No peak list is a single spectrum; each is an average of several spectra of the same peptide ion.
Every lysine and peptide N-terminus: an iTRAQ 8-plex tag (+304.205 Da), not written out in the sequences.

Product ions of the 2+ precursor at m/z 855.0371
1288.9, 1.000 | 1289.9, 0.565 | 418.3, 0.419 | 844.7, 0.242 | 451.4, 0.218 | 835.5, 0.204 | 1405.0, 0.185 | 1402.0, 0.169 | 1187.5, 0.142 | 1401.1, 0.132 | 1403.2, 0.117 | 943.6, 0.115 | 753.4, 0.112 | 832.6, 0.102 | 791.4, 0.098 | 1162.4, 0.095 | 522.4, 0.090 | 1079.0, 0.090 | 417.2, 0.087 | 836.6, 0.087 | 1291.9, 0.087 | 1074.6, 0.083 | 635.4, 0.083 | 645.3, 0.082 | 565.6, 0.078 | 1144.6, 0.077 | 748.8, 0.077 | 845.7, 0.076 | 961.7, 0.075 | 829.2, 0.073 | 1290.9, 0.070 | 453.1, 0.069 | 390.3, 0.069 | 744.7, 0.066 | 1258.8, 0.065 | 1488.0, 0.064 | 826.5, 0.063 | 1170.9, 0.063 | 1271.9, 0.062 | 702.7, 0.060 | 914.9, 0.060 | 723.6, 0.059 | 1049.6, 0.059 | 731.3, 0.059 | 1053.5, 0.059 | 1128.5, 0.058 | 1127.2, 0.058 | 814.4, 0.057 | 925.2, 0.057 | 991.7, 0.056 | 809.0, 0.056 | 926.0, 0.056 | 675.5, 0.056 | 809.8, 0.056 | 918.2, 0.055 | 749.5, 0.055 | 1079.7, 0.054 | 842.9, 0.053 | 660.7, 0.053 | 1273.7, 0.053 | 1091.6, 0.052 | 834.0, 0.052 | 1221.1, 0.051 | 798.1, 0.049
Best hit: LELATELLAK
Confidence in the match: almost certain
Mods: only the fixed ones | Elemental formula: C64[13C]14H137N17[15N]2O22 | Theoretical neutral mass: 1708.0596 Da | Explained intensity: 24% | Bonds covered: 6 of 9 | Protein: Phosphoglycerate kinase 1, chloroplastic (PGK1, Q9LD57) | Location: 323-332
Labelled peaks:
mz,ion
390.3,a1
418.3,b1
451.4,y1
522.4,y2
635.4,y3
814.4,b5-18
832.6,b5
943.6,b6-18
1049.6,y7
1074.6,b7
1144.6,y8-18
1187.5,b8
1258.8,b9
1273.7,y9-18
1291.9,y9

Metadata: The sample was taken from Arabidopsis thaliana. Fragmentation technique: CID. MS2 resolution: low (0.5 m/z tolerance).